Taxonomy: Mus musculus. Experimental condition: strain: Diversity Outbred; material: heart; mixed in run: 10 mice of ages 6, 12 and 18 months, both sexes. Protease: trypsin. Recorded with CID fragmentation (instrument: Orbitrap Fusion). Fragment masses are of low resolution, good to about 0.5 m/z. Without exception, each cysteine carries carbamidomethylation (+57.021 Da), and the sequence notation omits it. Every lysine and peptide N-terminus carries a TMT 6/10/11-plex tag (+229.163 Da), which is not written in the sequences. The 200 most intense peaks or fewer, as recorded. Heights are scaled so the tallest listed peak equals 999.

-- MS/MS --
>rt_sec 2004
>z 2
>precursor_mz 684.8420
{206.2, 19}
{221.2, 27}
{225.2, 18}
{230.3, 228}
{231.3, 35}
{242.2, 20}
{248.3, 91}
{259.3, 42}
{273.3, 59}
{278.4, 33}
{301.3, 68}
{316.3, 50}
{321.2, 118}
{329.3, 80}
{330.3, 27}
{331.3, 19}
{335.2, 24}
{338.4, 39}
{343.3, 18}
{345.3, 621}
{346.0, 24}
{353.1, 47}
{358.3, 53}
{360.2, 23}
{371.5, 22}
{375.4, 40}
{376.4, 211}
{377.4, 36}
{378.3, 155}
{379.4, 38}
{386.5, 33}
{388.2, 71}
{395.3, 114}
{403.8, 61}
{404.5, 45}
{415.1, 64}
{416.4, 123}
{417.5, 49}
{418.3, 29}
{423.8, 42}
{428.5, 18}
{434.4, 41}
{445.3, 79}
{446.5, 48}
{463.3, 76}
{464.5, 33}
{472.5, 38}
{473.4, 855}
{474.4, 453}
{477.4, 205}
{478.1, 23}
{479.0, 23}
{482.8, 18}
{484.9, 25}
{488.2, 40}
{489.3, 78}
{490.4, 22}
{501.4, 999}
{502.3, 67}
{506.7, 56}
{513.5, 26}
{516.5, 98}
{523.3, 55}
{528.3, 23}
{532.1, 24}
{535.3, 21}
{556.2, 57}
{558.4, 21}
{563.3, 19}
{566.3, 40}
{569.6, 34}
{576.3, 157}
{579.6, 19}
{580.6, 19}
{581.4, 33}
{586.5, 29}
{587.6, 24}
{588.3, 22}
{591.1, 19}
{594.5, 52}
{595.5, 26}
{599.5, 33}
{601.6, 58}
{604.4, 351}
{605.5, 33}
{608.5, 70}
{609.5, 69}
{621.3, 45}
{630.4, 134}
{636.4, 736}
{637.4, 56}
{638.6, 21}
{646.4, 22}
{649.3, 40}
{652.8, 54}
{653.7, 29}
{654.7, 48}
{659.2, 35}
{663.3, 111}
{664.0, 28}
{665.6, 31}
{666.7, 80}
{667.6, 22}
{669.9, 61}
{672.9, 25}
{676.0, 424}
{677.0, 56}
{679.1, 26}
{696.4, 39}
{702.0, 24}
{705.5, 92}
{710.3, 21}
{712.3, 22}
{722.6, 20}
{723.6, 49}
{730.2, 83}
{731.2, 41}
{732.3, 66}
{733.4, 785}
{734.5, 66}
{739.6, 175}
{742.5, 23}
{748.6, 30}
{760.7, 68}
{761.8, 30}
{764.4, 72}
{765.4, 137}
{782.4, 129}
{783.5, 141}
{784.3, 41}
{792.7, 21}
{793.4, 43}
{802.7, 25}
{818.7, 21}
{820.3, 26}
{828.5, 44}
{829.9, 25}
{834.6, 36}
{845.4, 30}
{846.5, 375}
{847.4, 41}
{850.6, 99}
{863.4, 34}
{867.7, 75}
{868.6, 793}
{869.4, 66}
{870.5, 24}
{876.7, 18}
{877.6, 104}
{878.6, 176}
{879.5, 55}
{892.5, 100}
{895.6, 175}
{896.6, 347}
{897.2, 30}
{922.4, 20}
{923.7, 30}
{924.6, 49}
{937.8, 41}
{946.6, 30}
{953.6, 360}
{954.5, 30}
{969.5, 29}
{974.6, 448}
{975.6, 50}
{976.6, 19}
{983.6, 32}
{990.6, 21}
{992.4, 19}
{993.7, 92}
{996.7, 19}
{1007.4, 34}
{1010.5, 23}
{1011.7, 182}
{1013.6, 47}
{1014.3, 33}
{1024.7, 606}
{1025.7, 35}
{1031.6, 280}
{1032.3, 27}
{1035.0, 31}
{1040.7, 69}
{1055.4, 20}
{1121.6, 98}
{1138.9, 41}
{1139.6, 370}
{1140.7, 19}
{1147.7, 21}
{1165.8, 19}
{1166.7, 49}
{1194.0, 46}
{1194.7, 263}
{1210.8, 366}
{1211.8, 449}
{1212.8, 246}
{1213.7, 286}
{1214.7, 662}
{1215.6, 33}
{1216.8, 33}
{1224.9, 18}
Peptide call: DAGMQ(deam)LQGYR (confident, 99%)
Chemical formula: C55[13C]4H94N15[15N]O19S
Monoisotopic mass: 1367.6706 Da
Share of listed intensity explained: 40%
Cleavages seen: 9 of 9
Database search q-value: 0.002
Fragment matches: 395.3 y3; 523.3 y4; 636.4 y5; 765.4 y6; 896.6 y7; 953.6 y8; 477.4 y8++; 1024.7 y9; 345.3 b1; 416.4 b2; 473.4 b3; 604.4 b4; 733.4 b5; 846.5 b6; 974.6 b7; 1031.6 b8; 1194.7 b9; 321.2 y2-NH3; 378.3 y3-NH3; 586.5 b4-H2O; 828.5 b6-H2O; 1013.6 b8-H2O; 576.3 a4; 705.5 a5; 676.0 precursor-H2O++; 379.4 y3-NH3 iso1; 417.5 b2 iso1; 605.5 b4 iso1; 637.4 y5 iso1; 734.5 b5 iso1; 847.4 b6 iso1; 954.5 y8 iso1; 975.6 b7 iso1; 1025.7 y9 iso1